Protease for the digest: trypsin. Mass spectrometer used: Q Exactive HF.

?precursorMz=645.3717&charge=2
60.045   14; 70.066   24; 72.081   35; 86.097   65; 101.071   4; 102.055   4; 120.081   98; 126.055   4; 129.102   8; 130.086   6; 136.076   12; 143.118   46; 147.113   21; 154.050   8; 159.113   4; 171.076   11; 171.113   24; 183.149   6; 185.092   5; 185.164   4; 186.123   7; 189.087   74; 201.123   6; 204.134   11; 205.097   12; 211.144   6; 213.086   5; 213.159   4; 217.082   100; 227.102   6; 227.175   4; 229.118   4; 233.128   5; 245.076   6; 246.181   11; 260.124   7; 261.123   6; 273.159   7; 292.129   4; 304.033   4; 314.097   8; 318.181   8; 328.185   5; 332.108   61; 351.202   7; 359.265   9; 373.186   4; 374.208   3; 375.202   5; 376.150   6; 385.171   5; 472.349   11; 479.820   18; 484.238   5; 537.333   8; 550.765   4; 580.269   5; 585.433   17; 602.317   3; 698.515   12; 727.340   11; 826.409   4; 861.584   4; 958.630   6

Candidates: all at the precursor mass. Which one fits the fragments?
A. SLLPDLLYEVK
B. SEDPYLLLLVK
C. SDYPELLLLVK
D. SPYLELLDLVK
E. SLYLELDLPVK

B: SEDPYLLLLVK. Ion matches (b and y): 3 for A, 12 for B, 6 for C, 4 for D and 3 for E.

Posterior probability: 99%
Peak labels: a1 at 60.045 | immonium P at 70.066 | immonium V at 72.081 | immonium L/I at 86.097 | immonium E at 102.055 | y1-H2O at 129.102 | y1-NH3 at 130.086 | immonium Y at 136.076 | y1 at 147.113 | int DP-CO at 185.092 | int LV-CO at 185.164 | a2 at 189.087 | int DP at 213.086 | int LV at 213.159 | b2 at 217.082 | int LL at 227.175 | int PY-CO at 233.128 | int ED at 245.076 | y2 at 246.181 | int PY at 261.123 | b3-H2O at 314.097 | b3 at 332.108 | y3 at 359.265 | int PYL at 374.208 | int DPY at 376.150 | y4 at 472.349 | y8^2 at 479.820 | y9^2 at 537.333 | y5 at 585.433 | y6 at 698.515 | y7 at 861.584 | y8 at 958.630
Likely interfering peptide: GLFGSVFNDFGK, charge 2, m/z 644.32; its peaks: b2 at 171.113 | y2 at 204.134 | b3 at 318.181 | y3 at 351.202 | b4 at 375.202 | y5 at 580.269 | y6 at 727.340 | y7 at 826.409